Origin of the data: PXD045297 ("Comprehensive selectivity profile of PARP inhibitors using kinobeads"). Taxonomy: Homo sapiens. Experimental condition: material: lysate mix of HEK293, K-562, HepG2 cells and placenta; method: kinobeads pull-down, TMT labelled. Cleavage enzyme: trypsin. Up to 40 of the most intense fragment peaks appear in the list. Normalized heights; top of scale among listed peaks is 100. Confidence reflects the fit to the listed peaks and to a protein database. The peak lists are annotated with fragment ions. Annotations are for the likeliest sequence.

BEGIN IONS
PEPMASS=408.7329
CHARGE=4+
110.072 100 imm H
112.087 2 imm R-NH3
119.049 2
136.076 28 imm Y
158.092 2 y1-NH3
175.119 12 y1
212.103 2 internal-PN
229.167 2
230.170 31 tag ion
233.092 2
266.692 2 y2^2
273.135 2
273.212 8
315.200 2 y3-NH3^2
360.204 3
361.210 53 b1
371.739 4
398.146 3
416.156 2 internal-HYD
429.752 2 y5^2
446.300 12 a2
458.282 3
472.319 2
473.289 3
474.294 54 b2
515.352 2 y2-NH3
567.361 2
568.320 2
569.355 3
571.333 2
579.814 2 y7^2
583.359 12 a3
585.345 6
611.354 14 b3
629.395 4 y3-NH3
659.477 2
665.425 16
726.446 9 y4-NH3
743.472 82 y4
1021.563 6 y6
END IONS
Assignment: [TMT6plex]-MLHYDPNK[TMT6plex]R [0.99]
Modified residues: a TMT 6/10/11-plex tag on the N-terminus and a TMT 6/10/11-plex tag on K8; Molecular formula: C67[13C]8H120N18[15N]2O18S; Explained intensity: 87%; Bonds covered: 7 of 8; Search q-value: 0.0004; Protein: Cyclin-dependent kinase 2 (CDK2, P24941); Residues: 266-274; Peptide ends: one end was not made by the enzyme